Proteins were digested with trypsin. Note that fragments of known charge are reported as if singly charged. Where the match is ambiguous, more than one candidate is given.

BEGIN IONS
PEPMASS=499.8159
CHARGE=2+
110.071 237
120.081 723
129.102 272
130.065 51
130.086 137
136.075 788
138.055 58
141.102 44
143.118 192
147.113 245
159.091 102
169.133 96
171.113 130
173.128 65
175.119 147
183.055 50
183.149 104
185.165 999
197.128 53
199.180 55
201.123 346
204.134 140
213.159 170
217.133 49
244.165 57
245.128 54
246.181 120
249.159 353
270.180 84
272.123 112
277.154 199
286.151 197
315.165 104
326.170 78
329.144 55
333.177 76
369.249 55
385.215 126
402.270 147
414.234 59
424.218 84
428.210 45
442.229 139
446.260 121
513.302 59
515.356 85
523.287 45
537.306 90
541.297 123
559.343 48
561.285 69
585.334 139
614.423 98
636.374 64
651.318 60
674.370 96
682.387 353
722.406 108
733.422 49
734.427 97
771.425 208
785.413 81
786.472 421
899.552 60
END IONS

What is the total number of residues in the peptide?
A total of 10 residues.

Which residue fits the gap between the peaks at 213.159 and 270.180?
Taking the difference yields 57.021, in agreement with glycine (G), residue mass 57.021.

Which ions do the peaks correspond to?
y1-H2O = 129.102 | y1-NH3 = 130.086 | y1 = 147.113 | a2 = 185.165 | b2 = 213.159 | y2 = 246.181 | b3 = 270.180 | internal-GDV = 272.123 | internal-VLGV = 369.249 | y4 = 402.270 | y5 = 515.356 | y6 = 614.423 | b7-H2O = 636.374 | y8 = 786.472 | y9 = 899.552

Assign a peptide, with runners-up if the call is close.
VIGDVLGVVK
Probability: 0.99